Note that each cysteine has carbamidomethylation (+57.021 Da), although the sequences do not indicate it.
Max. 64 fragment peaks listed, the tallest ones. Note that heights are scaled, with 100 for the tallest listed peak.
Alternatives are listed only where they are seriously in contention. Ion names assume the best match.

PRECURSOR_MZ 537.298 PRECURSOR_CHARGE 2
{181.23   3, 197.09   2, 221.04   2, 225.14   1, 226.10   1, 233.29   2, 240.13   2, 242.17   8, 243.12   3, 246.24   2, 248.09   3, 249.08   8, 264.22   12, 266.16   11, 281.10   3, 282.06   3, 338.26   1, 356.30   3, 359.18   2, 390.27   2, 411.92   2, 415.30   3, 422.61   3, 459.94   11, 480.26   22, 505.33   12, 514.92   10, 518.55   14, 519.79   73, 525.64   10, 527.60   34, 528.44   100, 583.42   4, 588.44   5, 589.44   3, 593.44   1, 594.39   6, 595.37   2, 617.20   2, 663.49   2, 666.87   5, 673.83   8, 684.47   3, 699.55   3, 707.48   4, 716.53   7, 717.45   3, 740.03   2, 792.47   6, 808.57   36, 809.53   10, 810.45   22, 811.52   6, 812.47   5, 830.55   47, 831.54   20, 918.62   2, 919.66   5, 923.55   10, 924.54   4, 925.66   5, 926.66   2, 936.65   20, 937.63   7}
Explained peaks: 264.22 (y2 +LK(+4)); 480.26 (y4 +SE); 593.44 (y5 +I); 707.48 (y6 +N); 808.57 (y7 +T); 936.65 (y8 +Q); 266.16 (b2 +HQ); 594.39 (b5 +TNI); 810.45 (b7 +SE); 923.55 (b8 +L); 246.24 (y2-H2O); 918.62 (y8-H2O); 919.66 (y8-NH3); 459.94 (y8-H2O²⁺); 248.09 (b2-H2O); 249.08 (b2-NH3); 663.49 (b6-H2O); 792.47 (b7-H2O); 528.44 (precursor-H2O²⁺); 595.37 (b5 isotope); 809.53 (y7 isotope); 811.52 (b7 isotope); 924.54 (b8 isotope); 937.63 (y8 isotope)
Peptide: HQTNISELK(+4), probability 99%
Formula: C45H72[2H]4N14O16 | Theoretical neutral mass: 1072.5815 Da | Explained intensity: 49% | Source protein: Band 4.1-like protein 3 (EPB41L3, Q9Y2J2) | Residues whose order the peaks leave open: S6-E7

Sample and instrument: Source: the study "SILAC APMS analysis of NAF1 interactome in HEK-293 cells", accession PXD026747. Species of origin: Homo sapiens. Affinity purification of GFP-tagged H/ACA RNP proteins (NAF1, NHP2, GAR1) from inducible HEK293 cells with SILAC labelling against control cells without the tagged protein. The aim is to map the interactome and the assembly intermediates of box H/ACA RNPs. Sample details: strain: Flp-In T-REx 293; material: cells; time: 3 h induction. The enzyme used for digestion was trypsin. MS used: LTQ Orbitrap Elite. Fragment m/z values are accurate only to about 0.5.